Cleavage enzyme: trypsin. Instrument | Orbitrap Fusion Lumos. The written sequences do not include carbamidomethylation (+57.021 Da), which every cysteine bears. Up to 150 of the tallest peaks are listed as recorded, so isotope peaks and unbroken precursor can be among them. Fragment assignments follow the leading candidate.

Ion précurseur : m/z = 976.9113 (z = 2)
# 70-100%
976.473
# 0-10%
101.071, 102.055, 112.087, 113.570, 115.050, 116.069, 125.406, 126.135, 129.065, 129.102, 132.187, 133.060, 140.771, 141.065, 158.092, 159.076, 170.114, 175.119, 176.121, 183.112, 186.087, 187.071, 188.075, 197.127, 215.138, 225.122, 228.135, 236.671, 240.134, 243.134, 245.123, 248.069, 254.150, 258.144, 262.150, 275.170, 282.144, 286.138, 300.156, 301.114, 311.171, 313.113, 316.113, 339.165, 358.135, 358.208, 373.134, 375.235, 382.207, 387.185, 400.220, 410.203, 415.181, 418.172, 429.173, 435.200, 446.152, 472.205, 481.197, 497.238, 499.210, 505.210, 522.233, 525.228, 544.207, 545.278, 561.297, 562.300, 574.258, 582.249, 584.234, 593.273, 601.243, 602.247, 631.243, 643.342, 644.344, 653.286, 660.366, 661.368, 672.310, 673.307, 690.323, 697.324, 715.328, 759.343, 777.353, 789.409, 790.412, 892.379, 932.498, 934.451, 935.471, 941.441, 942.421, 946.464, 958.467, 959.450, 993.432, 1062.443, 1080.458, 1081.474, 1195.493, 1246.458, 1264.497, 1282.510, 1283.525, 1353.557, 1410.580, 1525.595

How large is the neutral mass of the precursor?
1951.808 Da [(m/z − 1.00728) × 2].

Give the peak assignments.
101.07 immonium Q, 102.06 a1, 115.05 int(GG), 129.07 int(GA), 129.10 y1-H2O, 141.07 int(AS-H2O), 159.08 int(AS), 186.09 int(GGA), 187.07 int(AD), 188.08 int(AD) iso1, 215.14 a2, 225.12 b2-H2O, 228.14 int(LGG), 243.13 b2, 248.07 int(SC), 258.14 y2-NH3, 275.17 y2, 282.14 b3-H2O, 300.16 b3, 301.11 int(GGAD), 339.17 b4-H2O, 410.20 b5-H2O, 418.17 y3-NH3, 435.20 y3, 505.21 y4-NH3, 522.23 y4, 525.23 b6-H2O, 582.25 b7-H2O, 593.27 y5, 653.29 b8-H2O, 672.31 y6-H2O, 690.32 y6, 759.34 y7-H2O, 777.35 y7, 892.38 y8, 993.43 y9, 1062.44 y10-H2O, 1080.46 y10, 1195.49 y11, 1264.50 y12-H2O, 1282.51 y12, 1283.53 y12 iso1, 1353.56 y13, 1410.58 y14, 1525.60 y15

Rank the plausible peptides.
  ELGGADGASDSTDSPASCQK (confidence 99%)

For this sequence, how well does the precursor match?
The error is +0.8 ppm, given a calculated m/z of 976.9105.

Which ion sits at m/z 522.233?
m/z 522.233 = y4; the last 4 residues (SCQK), charge 1+.